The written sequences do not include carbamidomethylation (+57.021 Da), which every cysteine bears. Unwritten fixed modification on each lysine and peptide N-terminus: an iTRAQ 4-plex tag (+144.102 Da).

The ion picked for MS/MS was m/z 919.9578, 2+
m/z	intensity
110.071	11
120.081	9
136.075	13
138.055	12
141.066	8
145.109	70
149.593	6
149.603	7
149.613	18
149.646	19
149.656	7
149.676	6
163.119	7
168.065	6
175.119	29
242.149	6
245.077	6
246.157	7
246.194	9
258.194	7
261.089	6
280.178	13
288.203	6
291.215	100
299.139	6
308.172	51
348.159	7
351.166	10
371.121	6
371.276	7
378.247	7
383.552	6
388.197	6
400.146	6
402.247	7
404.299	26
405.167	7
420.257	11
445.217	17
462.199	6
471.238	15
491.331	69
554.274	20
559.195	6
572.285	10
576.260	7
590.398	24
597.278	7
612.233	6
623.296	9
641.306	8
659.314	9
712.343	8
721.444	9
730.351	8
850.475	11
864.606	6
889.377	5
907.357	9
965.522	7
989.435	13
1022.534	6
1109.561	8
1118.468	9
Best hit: YYTSASGDEMVSLK (99%)
Mods: only the fixed ones
Theoretical neutral mass: 1837.9012 Da
Mass error: -0.1 ppm
Matched intensity: 60%
Backbone bonds with an ion: 13 of 13
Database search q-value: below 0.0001
Identified fragments: immonium Y at 136.075; cleaved tag at 145.109; int(DE) at 245.077; int(EM) at 261.089; a1 at 280.178; y1 at 291.215; b1 at 308.172; y2 at 404.299; b2 at 471.238; y3 at 491.331; b3-H2O at 554.274; b3 at 572.285; y4 at 590.398; b4-H2O at 641.306; b4 at 659.314; b5-H2O at 712.343; y5 at 721.444; b5 at 730.351; y6 at 850.475; y7 at 965.522; b8 at 989.435; y8 at 1022.534; y9 at 1109.561; b9 at 1118.468

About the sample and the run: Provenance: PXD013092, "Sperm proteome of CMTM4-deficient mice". The sample was prepared from Mus musculus. Proteins were subjected to digestion with trypsin. For these measurements the instrument was Q Exactive.